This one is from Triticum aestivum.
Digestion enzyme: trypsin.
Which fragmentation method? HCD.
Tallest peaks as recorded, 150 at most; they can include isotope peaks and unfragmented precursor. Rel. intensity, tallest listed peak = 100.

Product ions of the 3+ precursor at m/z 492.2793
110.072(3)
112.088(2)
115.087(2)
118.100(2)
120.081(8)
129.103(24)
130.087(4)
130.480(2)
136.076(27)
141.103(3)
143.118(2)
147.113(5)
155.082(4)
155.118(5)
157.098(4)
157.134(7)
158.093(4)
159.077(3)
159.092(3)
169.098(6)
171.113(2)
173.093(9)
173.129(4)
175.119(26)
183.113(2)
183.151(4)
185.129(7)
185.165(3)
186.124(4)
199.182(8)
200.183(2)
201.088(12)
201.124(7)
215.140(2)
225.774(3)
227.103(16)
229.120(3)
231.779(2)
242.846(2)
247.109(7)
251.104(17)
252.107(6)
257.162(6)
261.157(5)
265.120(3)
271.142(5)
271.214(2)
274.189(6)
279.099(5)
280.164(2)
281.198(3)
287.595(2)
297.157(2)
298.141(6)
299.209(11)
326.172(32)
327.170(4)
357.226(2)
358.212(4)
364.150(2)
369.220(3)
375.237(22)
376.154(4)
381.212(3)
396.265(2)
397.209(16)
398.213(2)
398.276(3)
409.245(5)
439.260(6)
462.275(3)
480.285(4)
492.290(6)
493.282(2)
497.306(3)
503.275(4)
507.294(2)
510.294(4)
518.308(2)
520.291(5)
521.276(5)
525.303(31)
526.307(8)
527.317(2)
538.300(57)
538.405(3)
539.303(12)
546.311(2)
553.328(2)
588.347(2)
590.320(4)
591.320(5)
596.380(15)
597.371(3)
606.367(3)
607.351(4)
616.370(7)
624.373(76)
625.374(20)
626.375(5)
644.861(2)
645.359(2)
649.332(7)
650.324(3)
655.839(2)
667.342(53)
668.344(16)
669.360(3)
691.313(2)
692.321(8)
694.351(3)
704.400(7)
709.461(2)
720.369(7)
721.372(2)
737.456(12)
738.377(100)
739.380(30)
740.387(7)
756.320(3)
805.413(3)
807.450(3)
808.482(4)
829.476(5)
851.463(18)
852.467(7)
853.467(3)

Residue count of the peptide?
A total of 13 residues.

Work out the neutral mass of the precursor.
Subtract 1.00728 from the m/z and multiply the result by 3: 1473.816 Da.

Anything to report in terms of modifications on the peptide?
No modifications to list.

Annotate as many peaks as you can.
175.12 [y1]; 274.19 [y2]; 375.24 [y3]; 538.30 [y4]; 667.34 [y5]; 738.38 [y6]; 851.46 [y7]; 299.21 [b3]; 396.27 [b4]; 525.30 [b5]; 624.37 [b6]; 737.46 [b7]; 158.09 [y1-NH3]; 257.16 [y2-NH3]; 357.23 [y3-H2O]; 358.21 [y3-NH3]; 520.29 [y4-H2O]; 521.28 [y4-NH3]; 649.33 [y5-H2O]; 720.37 [y6-H2O]; 281.20 [b3-H2O]; 141.10 [b3-H2O^2]; 507.29 [b5-H2O]; 606.37 [b6-H2O]; 607.35 [b6-NH3]; 271.21 [a3]; 497.31 [a5]; 596.38 [a6]; 709.46 [a7]; 143.12 [VA-CO internal]; 157.13 [IA-CO internal]; 169.10 [AP internal]; 171.11 [VA internal]; 173.09 [AE-CO internal]; 173.13 [TV-CO internal]; 183.11 [TV-H2O internal]; 185.13 [IA internal]; 201.09 [AE internal]; 201.12 [TV internal]; 227.10 [PE internal]; 229.12 [EV internal]; 247.11 [YT-H2O internal]; 265.12 [YT internal]; 298.14 [APE internal]; 326.17 [PEV internal]; 364.15 [AEY internal]; 397.21 [VAPE internal]; 510.29 [PEVIA internal]; 112.09 [imm R-NH3]; 136.08 [imm Y]; 398.21 [VAPE internal M+1]; 526.31 [b5 M+1]; 539.30 [y4 M+1]; 625.37 [b6 M+1]; 626.38 [b6 M+2]; 668.34 [y5 M+1]; 721.37 [y6-H2O M+1]; 739.38 [y6 M+1]; 740.39 [y6 M+2]; 852.47 [y7 M+1]; 853.47 [y7 M+2]

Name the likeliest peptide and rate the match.
- KVAPEVIAEYTVR [very strong]

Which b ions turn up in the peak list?
b3, b4, b5, b6 and b7.